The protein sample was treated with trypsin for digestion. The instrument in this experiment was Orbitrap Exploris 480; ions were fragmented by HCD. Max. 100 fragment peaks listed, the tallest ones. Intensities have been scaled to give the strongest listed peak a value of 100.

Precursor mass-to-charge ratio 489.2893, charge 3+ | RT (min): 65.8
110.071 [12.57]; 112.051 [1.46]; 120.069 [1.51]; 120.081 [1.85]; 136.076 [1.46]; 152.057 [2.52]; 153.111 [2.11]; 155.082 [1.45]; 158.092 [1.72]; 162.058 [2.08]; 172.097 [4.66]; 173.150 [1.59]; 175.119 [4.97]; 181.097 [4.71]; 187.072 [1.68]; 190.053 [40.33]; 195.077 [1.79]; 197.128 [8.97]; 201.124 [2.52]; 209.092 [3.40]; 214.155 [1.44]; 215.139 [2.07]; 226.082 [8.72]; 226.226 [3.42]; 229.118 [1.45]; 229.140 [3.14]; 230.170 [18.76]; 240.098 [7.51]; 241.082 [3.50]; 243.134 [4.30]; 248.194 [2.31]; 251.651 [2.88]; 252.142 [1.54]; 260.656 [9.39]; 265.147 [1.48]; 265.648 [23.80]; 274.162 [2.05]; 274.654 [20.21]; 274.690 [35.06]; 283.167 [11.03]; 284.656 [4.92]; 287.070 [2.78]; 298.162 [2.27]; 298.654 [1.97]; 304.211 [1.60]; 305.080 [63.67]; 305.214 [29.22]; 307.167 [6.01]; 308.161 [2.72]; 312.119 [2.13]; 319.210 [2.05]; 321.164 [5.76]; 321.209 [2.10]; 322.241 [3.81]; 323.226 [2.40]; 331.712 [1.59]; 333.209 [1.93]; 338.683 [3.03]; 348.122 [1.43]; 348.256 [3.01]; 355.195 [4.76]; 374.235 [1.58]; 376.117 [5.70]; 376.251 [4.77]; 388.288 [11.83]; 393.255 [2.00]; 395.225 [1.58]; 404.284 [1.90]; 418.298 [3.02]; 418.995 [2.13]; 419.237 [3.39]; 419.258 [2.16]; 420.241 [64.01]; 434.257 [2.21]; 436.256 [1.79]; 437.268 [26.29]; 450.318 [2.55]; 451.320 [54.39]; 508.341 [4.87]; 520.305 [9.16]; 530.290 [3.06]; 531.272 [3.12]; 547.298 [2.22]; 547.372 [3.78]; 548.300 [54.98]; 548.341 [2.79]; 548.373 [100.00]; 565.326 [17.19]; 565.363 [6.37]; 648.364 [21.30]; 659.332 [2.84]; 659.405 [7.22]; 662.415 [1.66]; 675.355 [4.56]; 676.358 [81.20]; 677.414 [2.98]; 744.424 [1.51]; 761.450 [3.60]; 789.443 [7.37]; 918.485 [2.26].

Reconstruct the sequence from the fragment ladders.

Neutral mass 1464.846 Da (precursor m/z 489.2893, 3+).

Stepping through the y ions from the C-terminus, beginning from water plus a proton (19.018):
y1 451.320: +432.302 = K(+304.21)
y2 548.373: +97.053 = P
y3 677.414: +129.041 = E
Interval from the last y ion to the full peptide (MH+): 788.44 = residues not identified by this step

b series, read from the N-terminus, beginning at a proton (1.007):
b1 420.241: +419.234 = D with the terminal +304.21
b2 548.300: +128.059 = Q
b3 676.358: +128.058 = Q
b4 789.443: +113.085 = L/I
b5 918.485: +129.042 = E
Mass difference, last b ion to MH+ minus H2O: 529.36 = tentatively K(+304.21) + P, order unknown

[TMTpro]-DQQLEPK[TMTpro] is the matched peptide, and its calculated mass is 1464.843 Da. These steps cannot tell L from I.

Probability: 0.99
Assignments: 215.139 (LE-CO internal), 243.134 (LE internal), 274.690 (y2++), 305.214 (cleaved tag), 420.241 (b1), 451.320 (y1), 520.305 (a2), 530.290 (b2-H2O), 531.272 (b2-NH3), 548.300 (b2), 548.373 (y2), 648.364 (a3), 659.332 (b3-NH3), 659.405 (y3-H2O), 676.358 (b3), 677.414 (y3), 761.450 (a4), 789.443 (b4), 918.485 (b5)